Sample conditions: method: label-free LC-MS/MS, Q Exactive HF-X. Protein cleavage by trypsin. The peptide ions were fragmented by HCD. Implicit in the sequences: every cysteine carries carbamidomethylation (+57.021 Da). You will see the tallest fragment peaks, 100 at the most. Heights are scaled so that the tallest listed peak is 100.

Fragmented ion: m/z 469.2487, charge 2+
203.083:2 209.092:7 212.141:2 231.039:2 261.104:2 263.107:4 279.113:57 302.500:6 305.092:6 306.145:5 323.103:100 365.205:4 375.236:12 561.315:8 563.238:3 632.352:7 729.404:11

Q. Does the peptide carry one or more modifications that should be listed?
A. Yes. The peptide carries the following: cyclisation to pyroglutamate on the N-terminus.

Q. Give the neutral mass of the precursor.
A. (m/z − 1.00728) × 2 = 936.483 Da.

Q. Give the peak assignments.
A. y3+ (375.236) | y4+ (561.315) | y5+ (632.352) | y6+ (729.404) | y6++ (365.205) | b2+ (209.092) | b3+ (306.145)

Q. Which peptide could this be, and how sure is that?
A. (pyro)-QPPAWSIR - almost certain, 99%

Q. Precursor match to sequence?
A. The expected m/z is 469.2482, making the error +1.2 ppm.

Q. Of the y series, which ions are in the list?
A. y3, y4, y5 and y6.

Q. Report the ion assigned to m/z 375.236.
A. The identity of the m/z 375.236 peak is y3+: the last 3 residues (SIR), charge 1+.